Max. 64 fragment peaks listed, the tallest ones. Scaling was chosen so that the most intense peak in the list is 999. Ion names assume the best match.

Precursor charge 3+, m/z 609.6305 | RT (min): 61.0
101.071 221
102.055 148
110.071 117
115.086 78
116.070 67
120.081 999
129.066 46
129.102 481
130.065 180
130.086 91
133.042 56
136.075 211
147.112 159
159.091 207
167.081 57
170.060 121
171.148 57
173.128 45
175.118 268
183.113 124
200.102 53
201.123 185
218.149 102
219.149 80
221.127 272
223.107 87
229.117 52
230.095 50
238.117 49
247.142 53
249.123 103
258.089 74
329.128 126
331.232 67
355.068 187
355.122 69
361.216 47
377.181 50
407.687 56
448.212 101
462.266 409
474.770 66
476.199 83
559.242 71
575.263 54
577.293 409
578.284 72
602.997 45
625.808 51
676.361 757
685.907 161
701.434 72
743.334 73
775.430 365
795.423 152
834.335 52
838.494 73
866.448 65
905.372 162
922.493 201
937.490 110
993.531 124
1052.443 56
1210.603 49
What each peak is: 175.118 y1+, 361.216 y3+, 462.266 y4+, 577.293 y5+, 676.361 y6+, 775.430 y7+, 922.493 y8+, 993.531 y9+, 625.808 y11++, 249.123 b2+, 377.181 b3+, 448.212 b4+, 834.335 b7+, 905.372 b8+, 1052.443 b9+, 559.242 b5-H2O+, 221.127 a2+, 200.102 QA internal, 219.149 FV-CO internal, 230.095 PC[+57.0215]-CO internal, 247.142 FV internal, 258.089 PC[+57.0215] internal, 329.128 PC[+57.0215]A internal, 575.263 PC[+57.0215]AFV internal, 101.071 Q immonium, 102.055 E immonium, 120.081 F immonium, 133.042 C(cam) immonium
Best hit: TFQAEPC[+57.0215]AFVVDTSVR
ID confidence: confident
Elemental formula: C80H123N21O26S; Monoisotopic mass: 1825.8669 Da; Mass error: +1.5 ppm; Matched intensity: 58%; Bond coverage: 12 of 15; Observed mass: 1825.870 Da; Residues the ladder does not order: T1-F2, P6-C7, S14-V15

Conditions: Sample source (organism): Homo sapiens. Sample conditions: material: ejaculated spermatozoa. Digested with trypsin. The fragmentation method was HCD.